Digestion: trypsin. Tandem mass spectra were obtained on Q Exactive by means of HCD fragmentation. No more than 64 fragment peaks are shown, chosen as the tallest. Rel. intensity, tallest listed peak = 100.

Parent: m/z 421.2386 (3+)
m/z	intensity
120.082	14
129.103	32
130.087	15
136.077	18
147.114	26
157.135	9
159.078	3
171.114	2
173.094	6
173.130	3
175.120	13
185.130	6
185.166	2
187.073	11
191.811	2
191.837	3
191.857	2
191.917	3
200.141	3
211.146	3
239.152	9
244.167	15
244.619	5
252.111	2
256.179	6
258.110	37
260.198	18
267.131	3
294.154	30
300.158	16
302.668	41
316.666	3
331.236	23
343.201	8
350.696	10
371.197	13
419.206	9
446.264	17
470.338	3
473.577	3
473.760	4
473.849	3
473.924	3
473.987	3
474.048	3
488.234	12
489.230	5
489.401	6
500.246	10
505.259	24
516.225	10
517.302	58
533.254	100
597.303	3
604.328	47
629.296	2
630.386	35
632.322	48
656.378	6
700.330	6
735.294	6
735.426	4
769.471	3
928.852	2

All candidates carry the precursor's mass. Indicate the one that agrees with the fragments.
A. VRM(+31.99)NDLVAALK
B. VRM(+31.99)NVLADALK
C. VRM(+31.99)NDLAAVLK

Selected: B, VRM(+31.99)NVLADALK. Per candidate, the matched b and y ions number 7 for A, 12 for B and 6 for C.

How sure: probable, 90%
Peak annotations:
y1 +K 147.114
y2 +L 260.198
y3 +A 331.236
y4 +D 446.264
y5 +A 517.302
y6 +L 630.386
b2 +VR 256.179
b3 +M(+31.99) 419.206
b4 +N 533.254
b4^2+ 267.131
b5 +V 632.322
b5^2+ 316.666
y1-H2O 129.103
y1-NH3 130.087
b2-NH3 239.152
b2-NH3^2+ 120.082
b4-NH3 516.225
a4 505.259
a5 604.328
LA-CO internal 157.135
AD-CO internal 159.078
LA internal 185.130
AD internal 187.073
ADA internal 258.110
LAD internal 300.158
LADA internal 371.197